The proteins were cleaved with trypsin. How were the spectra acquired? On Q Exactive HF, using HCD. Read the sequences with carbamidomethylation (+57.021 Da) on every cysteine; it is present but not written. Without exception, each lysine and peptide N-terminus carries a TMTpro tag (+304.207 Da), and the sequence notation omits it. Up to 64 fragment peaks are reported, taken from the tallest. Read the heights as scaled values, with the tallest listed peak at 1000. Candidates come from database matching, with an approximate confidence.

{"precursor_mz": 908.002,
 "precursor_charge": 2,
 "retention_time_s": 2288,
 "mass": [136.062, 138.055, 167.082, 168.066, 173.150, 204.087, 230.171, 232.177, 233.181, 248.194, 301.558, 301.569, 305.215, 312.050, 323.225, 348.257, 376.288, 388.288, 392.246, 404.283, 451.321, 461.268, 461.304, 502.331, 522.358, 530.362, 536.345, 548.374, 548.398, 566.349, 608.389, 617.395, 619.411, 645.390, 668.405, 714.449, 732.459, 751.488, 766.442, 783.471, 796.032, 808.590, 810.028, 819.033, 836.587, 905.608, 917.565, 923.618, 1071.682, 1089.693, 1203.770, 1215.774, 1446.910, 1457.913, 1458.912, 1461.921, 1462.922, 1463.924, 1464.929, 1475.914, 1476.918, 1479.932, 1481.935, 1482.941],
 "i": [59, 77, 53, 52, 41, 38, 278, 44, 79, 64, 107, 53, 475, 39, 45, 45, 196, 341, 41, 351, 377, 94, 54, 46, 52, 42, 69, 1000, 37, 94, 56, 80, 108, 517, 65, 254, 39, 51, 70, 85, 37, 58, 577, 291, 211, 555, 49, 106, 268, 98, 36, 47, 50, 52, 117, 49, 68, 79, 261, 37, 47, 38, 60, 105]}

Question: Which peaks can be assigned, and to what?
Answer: 451.321 [y1] | 548.374 [y2] | 404.283 [b1] | 836.587 [b2] | 530.362 [y2-H2O] | 617.395 [y3-H3PO4] | 714.449 [y4-H3PO4] | 905.608 [b3-H3PO4] | 376.288 [a1] | 808.590 [a2] | 305.215 [cleaved tag]

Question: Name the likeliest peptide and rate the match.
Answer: VKS[Phospho]PS[Phospho]PK - 0.99

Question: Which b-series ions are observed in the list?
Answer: b1 and b2.

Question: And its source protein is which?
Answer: U2 snRNP-associated SURP motif-containing protein (U2surp, Q6NV83), residues 944 to 950.